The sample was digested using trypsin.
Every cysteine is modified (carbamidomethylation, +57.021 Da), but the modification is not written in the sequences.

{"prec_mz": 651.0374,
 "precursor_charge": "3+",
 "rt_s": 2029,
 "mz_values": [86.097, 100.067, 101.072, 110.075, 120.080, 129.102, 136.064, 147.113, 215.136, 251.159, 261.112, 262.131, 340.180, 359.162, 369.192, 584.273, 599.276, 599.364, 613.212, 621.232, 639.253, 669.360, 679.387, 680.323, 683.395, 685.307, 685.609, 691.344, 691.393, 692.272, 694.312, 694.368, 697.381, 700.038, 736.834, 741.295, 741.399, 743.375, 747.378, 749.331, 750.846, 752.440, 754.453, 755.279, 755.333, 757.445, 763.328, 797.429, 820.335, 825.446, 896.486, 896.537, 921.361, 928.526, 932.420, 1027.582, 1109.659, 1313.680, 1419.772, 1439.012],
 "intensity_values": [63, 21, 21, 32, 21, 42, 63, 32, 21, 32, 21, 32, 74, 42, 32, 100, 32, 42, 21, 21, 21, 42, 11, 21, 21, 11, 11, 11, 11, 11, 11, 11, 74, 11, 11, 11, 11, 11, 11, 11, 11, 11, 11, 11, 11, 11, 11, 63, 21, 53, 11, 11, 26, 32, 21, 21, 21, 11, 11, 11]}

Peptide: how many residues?
Residues: 17.

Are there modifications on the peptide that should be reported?
Modifications to report: none.

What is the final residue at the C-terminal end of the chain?
K (lysine).

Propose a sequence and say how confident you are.
SRDPQLQVVSNKPLEIK (prob. 99%)

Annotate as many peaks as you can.
86.097: Imm-L/I
101.072: Imm-Q
129.102: y1-H2O
147.113: y1
340.180: b6-H2O++
359.162: b3
584.273: b5
599.364: y5
669.360: a6
680.323: b6-NH3
697.381: b6
825.446: b7
928.526: y8
1027.582: y9
1109.659: y10-NH3

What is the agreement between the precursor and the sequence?
The theoretical value, m/z 651.0372, yields a relative error of +0.3 ppm.

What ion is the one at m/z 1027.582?
Identity of m/z 1027.582: y9 - the last 9 residues (VSNKPLEIK), charge 1+.

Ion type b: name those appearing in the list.
b3, b5, b6 and b7.

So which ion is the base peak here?
That peak, m/z 584.273, is b5: the first 5 residues (SRDPQ), charge 1+.